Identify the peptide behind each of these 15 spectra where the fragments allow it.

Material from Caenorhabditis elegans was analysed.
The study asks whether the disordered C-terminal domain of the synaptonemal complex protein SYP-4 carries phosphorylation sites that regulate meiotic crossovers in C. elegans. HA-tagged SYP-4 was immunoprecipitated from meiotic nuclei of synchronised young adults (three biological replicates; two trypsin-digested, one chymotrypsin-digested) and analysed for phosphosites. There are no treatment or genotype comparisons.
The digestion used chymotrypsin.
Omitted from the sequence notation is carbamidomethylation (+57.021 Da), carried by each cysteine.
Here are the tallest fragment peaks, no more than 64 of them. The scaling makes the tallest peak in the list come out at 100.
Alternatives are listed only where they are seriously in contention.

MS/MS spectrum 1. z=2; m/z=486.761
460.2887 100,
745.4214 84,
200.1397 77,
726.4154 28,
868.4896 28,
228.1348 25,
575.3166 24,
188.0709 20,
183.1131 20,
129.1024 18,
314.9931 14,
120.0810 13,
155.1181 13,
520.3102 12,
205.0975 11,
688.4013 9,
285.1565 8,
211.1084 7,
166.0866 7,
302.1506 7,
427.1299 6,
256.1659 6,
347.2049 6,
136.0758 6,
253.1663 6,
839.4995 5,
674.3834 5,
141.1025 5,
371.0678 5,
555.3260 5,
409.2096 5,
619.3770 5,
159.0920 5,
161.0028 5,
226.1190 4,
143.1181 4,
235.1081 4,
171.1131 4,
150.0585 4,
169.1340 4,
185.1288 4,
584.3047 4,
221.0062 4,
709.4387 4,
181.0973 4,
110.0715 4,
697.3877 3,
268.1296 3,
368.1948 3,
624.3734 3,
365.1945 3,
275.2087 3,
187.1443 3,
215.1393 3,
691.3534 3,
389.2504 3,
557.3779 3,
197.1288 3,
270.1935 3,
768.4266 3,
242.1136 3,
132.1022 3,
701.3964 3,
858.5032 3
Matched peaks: y1 +W (205.0975), b3 +SGP (242.1136), b6 +VKD (584.3047), b7 +I (697.3877), b8 +A (768.4266), immonium W (159.0920)
Candidate: SGPVKDIAW
Estimated confidence: tentative

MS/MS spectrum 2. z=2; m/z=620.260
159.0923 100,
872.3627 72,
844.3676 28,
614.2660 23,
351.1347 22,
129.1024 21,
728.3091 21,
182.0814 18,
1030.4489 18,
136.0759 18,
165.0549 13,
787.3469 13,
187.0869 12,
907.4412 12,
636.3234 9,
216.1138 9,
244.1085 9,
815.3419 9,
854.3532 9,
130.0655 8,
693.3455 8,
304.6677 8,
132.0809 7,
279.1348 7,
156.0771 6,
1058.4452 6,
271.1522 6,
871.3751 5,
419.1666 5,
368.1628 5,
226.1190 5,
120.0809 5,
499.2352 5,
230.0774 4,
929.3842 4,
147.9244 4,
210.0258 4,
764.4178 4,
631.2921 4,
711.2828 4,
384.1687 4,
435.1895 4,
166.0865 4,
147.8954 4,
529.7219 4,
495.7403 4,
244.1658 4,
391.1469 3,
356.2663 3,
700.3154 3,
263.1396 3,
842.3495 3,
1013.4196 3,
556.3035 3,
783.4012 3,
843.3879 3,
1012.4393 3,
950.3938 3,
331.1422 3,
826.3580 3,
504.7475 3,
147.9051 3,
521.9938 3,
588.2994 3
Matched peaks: nothing assigned
Candidate: none found

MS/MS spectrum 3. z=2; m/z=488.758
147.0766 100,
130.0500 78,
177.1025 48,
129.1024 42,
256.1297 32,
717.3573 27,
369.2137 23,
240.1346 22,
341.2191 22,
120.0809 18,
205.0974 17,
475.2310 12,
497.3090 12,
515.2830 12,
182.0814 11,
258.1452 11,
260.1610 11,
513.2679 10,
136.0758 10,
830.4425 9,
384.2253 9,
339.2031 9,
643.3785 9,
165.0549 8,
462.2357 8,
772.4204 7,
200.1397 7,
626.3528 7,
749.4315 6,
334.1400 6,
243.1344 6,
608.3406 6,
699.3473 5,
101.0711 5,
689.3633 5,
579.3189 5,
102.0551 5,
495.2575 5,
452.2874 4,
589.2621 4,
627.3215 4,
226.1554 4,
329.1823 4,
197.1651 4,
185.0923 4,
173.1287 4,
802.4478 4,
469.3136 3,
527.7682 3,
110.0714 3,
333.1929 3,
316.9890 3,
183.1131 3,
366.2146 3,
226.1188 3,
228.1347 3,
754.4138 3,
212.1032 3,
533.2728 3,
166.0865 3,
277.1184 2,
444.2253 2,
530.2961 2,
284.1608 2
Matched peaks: y1 +Q (147.0766), y2 +I (260.1610), y5 +PSA (515.2830), y6 +K (643.3785), y7 +E (772.4204), b2 +GF (205.0974), b3 +E (334.1400), b4 +K (462.2357), b7 +PSA (717.3573), b8 +I (830.4425), y1-NH3 (130.0500), y2-NH3 (243.1344), y6-NH3 (626.3528), y7-H2O (754.4138), b4-H2O (444.2253), b7-H2O (699.3473), a2 (177.1025), a7 (689.3633), a8 (802.4478), int(PS) (185.0923), int(KP) (226.1554), int(EK-H2O) (240.1346), int(PSA) (256.1297), int(EK) (258.1452), int(FE) (277.1184), int(PSAI) (369.2137), int(KPSA) (384.2253), immonium Q (101.0711), immonium E (102.0551), immonium F (120.0809)
Candidate: GFEKPSAIQ
Estimated confidence: fairly confident
PTMs: none | Molecular formula: C44H69N11O14 | Calculated monoisotopic mass: 975.5025 Da

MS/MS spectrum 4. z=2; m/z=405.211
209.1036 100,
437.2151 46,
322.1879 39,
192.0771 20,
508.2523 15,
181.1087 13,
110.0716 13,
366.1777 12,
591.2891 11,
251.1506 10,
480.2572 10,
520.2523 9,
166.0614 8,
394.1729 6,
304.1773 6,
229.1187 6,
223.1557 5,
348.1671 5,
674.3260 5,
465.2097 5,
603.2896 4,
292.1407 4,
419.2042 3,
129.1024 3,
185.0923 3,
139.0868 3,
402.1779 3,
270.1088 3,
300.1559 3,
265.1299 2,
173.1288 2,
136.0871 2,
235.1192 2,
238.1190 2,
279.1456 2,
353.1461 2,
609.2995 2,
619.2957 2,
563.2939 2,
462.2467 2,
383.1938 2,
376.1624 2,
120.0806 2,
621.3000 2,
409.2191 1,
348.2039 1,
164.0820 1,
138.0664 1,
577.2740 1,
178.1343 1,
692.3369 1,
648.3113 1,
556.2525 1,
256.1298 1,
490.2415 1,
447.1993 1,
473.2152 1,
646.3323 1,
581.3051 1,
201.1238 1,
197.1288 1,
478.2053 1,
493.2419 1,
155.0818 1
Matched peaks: nothing assigned
Candidate: unidentified

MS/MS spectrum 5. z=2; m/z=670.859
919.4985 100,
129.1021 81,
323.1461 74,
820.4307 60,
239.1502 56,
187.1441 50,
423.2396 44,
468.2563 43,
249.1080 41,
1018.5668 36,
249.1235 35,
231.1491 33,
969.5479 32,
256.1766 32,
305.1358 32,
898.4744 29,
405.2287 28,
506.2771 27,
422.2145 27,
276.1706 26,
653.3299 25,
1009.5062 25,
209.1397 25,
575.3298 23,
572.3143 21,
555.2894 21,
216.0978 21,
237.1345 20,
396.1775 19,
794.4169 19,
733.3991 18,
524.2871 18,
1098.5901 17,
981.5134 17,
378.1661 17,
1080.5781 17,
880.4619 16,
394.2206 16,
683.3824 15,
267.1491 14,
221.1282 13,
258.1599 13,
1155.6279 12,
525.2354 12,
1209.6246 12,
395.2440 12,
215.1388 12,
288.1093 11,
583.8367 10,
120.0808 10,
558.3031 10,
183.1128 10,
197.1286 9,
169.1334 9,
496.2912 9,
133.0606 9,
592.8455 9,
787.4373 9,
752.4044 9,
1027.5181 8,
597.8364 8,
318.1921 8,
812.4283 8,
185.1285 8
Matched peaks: y5 (575.3298), y7 +GT (733.3991), y8 +S (820.4307), y9 +V (919.4985), y10 +V (1018.5668), y11 +H (1155.6279), b3 +GQH (323.1461), b4 +V (422.2145), y5-NH3 (558.3031), b3-H2O (305.1358), a4 (394.2206), immonium F (120.0808)
Candidate: GQHVVSGTPGRVF
Estimated confidence: confident
PTMs: none | Molecular formula: C59H93N19O17 | Calculated monoisotopic mass: 1339.6997 Da

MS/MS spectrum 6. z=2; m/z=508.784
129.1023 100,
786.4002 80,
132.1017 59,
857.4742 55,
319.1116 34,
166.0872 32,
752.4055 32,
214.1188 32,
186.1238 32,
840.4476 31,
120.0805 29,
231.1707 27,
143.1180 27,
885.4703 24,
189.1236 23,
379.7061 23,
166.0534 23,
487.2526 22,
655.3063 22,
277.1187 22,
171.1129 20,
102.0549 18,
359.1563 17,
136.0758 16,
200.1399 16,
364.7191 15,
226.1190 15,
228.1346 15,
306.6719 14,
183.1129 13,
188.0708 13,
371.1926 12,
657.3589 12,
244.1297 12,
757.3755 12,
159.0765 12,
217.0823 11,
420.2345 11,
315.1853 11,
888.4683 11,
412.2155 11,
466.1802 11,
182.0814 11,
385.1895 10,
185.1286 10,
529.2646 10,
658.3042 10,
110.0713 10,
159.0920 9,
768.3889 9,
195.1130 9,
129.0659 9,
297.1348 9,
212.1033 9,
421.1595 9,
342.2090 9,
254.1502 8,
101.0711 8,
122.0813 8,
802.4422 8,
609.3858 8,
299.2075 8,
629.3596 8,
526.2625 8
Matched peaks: y1 +L (132.1017), y2 +V (231.1707), y8 (888.4683), b2 +KD (244.1297), b3 +D (359.1563), b4 +K (487.2526), b6 +GL (657.3589), b7 +E (786.4002), b8 +V (885.4703), b2-H2O (226.1190), b5-H2O (526.2625), b7-H2O (768.3889), b7-NH3^2+ (385.1895), a6 (629.3596), a8 (857.4742), int(KGL) (299.2075), immonium E (102.0549)
Candidate: KDDKGLEVL
Estimated confidence: confident
PTMs: none | Molecular formula: C44H77N11O16 | Calculated monoisotopic mass: 1015.5550 Da | Organism: Caenorhabditis elegans

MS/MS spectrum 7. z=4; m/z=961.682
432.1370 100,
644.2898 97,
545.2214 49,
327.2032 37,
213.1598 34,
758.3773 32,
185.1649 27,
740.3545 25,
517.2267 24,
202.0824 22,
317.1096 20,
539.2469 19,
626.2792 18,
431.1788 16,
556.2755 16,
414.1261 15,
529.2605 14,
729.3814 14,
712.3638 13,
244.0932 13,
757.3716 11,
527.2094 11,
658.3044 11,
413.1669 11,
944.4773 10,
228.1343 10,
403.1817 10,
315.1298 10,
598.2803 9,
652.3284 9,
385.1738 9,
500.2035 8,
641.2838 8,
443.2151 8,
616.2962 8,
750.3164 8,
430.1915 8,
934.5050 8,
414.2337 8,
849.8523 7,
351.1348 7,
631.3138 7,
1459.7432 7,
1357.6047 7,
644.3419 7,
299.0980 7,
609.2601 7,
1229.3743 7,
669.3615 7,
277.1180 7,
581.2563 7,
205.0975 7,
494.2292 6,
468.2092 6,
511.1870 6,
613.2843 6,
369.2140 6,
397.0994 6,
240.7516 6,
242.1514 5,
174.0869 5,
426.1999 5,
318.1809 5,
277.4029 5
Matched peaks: nothing assigned
Candidate: no confident match

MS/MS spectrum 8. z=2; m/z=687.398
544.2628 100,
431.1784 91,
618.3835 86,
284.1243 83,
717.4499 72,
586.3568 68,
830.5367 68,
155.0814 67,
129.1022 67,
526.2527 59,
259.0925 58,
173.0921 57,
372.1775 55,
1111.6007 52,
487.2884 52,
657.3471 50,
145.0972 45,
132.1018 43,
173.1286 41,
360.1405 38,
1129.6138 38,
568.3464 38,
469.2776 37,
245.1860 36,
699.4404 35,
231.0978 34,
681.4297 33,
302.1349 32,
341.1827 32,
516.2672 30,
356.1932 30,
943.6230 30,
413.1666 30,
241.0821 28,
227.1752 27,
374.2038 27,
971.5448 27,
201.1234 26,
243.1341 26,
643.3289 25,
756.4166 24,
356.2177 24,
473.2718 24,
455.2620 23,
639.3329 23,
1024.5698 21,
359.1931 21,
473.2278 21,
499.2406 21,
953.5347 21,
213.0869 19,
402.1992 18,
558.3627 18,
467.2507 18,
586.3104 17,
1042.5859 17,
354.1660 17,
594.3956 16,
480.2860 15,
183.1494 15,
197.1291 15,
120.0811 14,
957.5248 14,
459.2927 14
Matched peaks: y1 +L (132.1018), y2 +I (245.1860), y8 (830.5367), y9 +L (943.6230), b2 +ET (231.0978), b3 +E (360.1405), b4 +A (431.1784), b5 +L (544.2628), b6 +V (643.3289), b11 (1129.6138), y2-H2O (227.1752), b2-H2O (213.0869), b4-H2O (413.1666), b5-H2O (526.2527), b11-H2O (1111.6007), a5 (516.2672)
Candidate: ETEALVSIGKTIL
Estimated confidence: fairly confident
Runners-up: ETEALVISGKTIL - doubtful
PTMs: none | Molecular formula: C61H108N14O21 | Calculated monoisotopic mass: 1372.7813 Da | Organism: Caenorhabditis elegans
Apparently also in the isolation window: ATEELIVKSASIL/2 at m/z 687.40, with b2 (173.0921), b3 (302.1349), y6 (618.3835), b6 (657.3471), y7 (717.4499), b7 (756.4166), b9 (971.5448), b10 (1042.5859)

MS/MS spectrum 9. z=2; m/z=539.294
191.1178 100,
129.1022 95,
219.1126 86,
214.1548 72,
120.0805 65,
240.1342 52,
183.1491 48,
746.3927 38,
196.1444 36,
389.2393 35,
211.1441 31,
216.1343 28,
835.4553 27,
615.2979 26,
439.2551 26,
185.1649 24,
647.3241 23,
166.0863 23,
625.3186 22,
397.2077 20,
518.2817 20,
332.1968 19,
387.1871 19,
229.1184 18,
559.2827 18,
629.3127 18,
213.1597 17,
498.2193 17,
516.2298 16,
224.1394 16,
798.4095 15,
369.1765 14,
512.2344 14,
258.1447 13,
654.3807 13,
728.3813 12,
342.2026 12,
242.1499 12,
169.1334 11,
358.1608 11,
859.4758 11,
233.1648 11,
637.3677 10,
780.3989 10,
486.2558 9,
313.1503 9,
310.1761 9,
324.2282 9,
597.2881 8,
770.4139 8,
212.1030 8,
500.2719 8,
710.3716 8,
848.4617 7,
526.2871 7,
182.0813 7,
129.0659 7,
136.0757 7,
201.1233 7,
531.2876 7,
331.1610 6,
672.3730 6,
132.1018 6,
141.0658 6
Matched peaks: y1 +L (132.1018), y3 +KE (389.2393), y4 +E (518.2817), y5 +E (647.3241), y6 +V (746.3927), y7 +I (859.4758), b2 +AF (219.1126), b3 +I (332.1968), y4-H2O (500.2719), y5-H2O (629.3127), y6-H2O (728.3813), a2 (191.1178), int(IVE) (342.2026), int(VEE) (358.1608), int(EEK-H2O) (369.1765), int(EEK) (387.1871), int(VEEK) (486.2558), int(EEKE) (516.2298), immonium F (120.0805)
Candidate: AFIVEEKEL
Estimated confidence: confident
PTMs: none | Molecular formula: C50H80N10O16 | Calculated monoisotopic mass: 1076.5754 Da | Organism: Caenorhabditis elegans

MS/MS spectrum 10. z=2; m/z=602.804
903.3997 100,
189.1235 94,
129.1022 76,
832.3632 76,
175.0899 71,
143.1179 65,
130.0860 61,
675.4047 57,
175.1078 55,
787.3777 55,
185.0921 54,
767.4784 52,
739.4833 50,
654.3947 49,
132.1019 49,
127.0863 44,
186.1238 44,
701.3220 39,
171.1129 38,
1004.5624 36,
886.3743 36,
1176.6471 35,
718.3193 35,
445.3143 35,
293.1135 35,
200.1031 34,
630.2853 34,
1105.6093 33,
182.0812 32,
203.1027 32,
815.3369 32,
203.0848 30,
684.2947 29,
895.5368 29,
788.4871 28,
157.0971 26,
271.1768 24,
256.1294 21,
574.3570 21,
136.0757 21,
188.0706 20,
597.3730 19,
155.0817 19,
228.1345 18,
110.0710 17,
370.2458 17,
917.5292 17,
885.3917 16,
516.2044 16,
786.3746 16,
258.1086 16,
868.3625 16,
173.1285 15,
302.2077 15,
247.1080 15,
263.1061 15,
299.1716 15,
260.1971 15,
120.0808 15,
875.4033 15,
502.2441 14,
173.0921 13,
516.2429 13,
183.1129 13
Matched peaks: y1 +L (132.1019), y2 +G (189.1235), y3 +L (302.2077), b2 +AM (203.0848), b5 +GKN (502.2441), b7 +TD (718.3193), b8 +N (832.3632), b9 +A (903.3997), y2-H2O (171.1129), b8-NH3 (815.3369), b9-H2O (885.3917), b9-NH3 (886.3743), a2 (175.0899), a9 (875.4033), int(NAL) (299.1716)
Candidate: AMGKNTDNALGL
Estimated confidence: confident
PTMs: none | Molecular formula: C49H85N15O18S | Calculated monoisotopic mass: 1203.5918 Da | Organism: Caenorhabditis elegans

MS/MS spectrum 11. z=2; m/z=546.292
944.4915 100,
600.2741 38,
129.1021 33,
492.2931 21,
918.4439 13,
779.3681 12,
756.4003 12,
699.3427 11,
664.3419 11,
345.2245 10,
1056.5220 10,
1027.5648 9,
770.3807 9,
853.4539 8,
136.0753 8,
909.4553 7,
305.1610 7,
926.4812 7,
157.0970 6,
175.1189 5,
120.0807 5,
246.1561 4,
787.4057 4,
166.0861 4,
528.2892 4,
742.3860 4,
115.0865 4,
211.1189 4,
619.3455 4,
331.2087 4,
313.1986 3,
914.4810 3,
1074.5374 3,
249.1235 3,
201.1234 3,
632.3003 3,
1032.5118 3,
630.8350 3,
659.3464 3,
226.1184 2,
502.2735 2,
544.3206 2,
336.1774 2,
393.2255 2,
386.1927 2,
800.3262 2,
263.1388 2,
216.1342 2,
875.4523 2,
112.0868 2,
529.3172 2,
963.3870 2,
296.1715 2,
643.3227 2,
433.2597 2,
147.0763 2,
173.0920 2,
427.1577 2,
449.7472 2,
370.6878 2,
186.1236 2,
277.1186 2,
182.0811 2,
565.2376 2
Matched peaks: nothing assigned
Candidate: no confident match

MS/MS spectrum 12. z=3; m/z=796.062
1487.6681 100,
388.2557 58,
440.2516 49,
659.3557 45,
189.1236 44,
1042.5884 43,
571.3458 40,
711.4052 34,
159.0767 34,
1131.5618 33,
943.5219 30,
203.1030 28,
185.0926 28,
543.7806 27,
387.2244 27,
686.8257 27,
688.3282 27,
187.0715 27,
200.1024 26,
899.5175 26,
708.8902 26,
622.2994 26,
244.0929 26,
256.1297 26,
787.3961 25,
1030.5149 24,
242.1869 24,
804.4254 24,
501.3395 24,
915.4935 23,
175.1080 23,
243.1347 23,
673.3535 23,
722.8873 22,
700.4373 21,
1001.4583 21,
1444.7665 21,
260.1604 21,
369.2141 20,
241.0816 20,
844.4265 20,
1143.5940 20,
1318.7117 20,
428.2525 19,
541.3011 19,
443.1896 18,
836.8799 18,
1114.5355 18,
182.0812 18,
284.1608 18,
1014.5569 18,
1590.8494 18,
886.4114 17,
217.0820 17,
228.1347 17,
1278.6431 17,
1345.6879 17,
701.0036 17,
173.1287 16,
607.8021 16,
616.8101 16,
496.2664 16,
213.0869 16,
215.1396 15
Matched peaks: y2 +GL (189.1236), y9 (899.5175), y10 +D (1014.5569), y11 +E (1143.5940), b2 +DA (187.0715), b9 (1001.4583), b10 +L (1114.5355), b11^2+ +E (622.2994), b12^2+ +E (686.8257), b13 +D (1487.6681), a2 (159.0767), int(AVG) (228.1347), int(PSV) (284.1608), int(VKEA) (428.2525), int(PSVKE) (541.3011)
Candidate: DAADKRSEQLEEDPSVKEAVGL
Estimated confidence: fairly confident
PTMs: none | Molecular formula: C99H164N28O40 | Calculated monoisotopic mass: 2385.1660 Da | Organism: Caenorhabditis elegans

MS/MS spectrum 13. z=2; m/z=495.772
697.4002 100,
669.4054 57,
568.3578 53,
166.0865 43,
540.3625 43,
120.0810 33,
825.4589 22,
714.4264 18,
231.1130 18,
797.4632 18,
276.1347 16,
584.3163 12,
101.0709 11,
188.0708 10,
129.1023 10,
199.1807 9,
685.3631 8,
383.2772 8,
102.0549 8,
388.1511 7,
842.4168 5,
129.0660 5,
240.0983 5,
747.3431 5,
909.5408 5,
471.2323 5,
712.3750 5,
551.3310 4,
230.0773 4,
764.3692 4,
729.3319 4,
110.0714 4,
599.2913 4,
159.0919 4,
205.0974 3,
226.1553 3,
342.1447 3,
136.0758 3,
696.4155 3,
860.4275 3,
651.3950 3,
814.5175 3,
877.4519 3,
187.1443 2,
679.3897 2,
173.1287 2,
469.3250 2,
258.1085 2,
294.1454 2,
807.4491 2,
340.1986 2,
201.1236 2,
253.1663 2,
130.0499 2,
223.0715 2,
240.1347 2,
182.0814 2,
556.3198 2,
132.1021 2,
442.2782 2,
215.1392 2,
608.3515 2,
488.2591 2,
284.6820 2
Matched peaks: y1 +F (166.0865), y2 +Q (294.1454), y7 (764.3692), y8 +L (877.4519), b3 +LLR (383.2772), b6 +GGA (568.3578), b6^2+ (284.6820), b7 +E (697.4002), b8 +Q (825.4589), y2-H2O (276.1347), y7-NH3 (747.3431), y8-NH3 (860.4275), b6-NH3 (551.3310), b7-H2O (679.3897), b7-H2O^2+ (340.1986), b8-H2O (807.4491), a2 (199.1807), a6 (540.3625), a7 (669.4054), a8 (797.4632), int(GA) (129.0660), int(EQ-H2O) (240.0983), int(EQ) (258.1085), immonium Q (101.0709), immonium E (102.0549), immonium F (120.0810)
Candidate: LLRGGAEQF
Estimated confidence: fairly confident
PTMs: none | Molecular formula: C44H71N13O13 | Calculated monoisotopic mass: 989.5294 Da | Organism: Caenorhabditis elegans

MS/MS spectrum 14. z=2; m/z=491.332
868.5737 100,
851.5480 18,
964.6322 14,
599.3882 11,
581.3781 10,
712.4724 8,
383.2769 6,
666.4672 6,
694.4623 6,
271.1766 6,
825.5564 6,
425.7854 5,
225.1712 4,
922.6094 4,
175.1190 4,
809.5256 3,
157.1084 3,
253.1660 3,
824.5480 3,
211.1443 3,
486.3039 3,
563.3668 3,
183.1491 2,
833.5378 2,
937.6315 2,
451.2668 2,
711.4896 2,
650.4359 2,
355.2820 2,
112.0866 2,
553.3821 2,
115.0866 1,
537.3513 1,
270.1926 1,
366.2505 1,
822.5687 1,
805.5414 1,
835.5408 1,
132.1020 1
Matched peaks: nothing assigned
Candidate: unidentified

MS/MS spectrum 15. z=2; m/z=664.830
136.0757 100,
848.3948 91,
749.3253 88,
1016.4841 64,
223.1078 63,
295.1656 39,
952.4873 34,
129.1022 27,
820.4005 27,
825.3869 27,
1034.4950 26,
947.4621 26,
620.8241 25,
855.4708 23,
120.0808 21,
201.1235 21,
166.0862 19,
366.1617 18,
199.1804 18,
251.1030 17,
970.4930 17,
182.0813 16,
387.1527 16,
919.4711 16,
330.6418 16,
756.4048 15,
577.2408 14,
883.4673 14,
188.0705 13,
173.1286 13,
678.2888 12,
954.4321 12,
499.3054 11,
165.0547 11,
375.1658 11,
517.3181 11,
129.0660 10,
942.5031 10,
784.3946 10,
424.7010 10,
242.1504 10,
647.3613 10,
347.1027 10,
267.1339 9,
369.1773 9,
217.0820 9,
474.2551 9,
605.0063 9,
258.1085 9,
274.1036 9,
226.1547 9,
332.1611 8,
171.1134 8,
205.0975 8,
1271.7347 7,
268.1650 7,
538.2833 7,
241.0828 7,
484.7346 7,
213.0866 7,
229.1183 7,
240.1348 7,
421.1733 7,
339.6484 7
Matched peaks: y2 +YL (295.1656), b5 (577.2408), b6 +T (678.2888), b6^2+ (339.6484), b7 +A (749.3253), b7^2+ (375.1658), b8 +V (848.3948), b8^2+ (424.7010), b9 +V (947.4621), b10 +S (1034.4950), b6-H2O^2+ (330.6418), b7-H2O^2+ (366.1617), b8-CH4SO (784.3946), b9-CH4SO (883.4673), b10-CH4SO (970.4930), b10-H2O (1016.4841), a8 (820.4005), a9 (919.4711), int(AV) (171.1134), int(DT) (217.0820), int(SY-CO) (223.1078), int(SY) (251.1030), immonium Y (136.0757)
Candidate: RSAM(ox)DTAVVSYL
Estimated confidence: fairly confident
PTMs: oxidation on M4 | Molecular formula: C56H93N15O20S | Calculated monoisotopic mass: 1327.6442 Da | Organism: Caenorhabditis elegans